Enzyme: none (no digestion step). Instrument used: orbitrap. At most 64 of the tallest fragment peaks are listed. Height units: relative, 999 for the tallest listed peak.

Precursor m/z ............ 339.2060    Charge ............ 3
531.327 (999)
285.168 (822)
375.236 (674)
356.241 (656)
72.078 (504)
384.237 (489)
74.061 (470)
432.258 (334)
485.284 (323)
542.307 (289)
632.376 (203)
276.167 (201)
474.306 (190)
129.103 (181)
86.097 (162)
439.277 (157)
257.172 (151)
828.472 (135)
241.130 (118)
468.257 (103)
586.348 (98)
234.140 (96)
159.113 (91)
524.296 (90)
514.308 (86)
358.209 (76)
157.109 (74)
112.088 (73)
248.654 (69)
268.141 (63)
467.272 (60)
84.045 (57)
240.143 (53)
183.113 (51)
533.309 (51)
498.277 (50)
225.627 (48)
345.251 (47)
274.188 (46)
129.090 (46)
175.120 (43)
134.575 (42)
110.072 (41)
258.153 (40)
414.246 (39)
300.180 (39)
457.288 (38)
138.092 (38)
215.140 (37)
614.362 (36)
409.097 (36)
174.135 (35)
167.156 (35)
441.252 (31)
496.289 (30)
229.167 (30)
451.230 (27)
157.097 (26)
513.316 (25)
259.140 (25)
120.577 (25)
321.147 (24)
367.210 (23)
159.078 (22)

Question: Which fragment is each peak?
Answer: y2 +RV (274.19), y3 +T (375.24), y4 +V (474.31), y5 +G (531.33), y6 +T (632.38), b2 +RQ (285.17), b3 +V (384.24), b4 +T (485.28), b5 +G (542.31), y3-NH3 (358.21), y5-H2O (513.32), y6-H2O (614.36), b2-NH3 (268.14), b2-NH3++ (134.58), b3-NH3 (367.21), b4-H2O (467.27), b4-NH3 (468.26), b4-H2O++ (234.14), b5-H2O (524.30), b8-NH3++ (441.25), a2 (257.17), a3 (356.24), a4 (457.29), a5 (514.31), internal GV-CO (129.10), internal GV (157.10), internal TG (159.08), internal GVTR (414.25), immonium T (74.06), immonium Q-NH3 (84.05), immonium R-NH3 (112.09)

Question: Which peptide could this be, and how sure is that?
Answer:
#1 RQVTGVTRV (0.99)

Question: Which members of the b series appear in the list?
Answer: b2, b3, b4 and b5.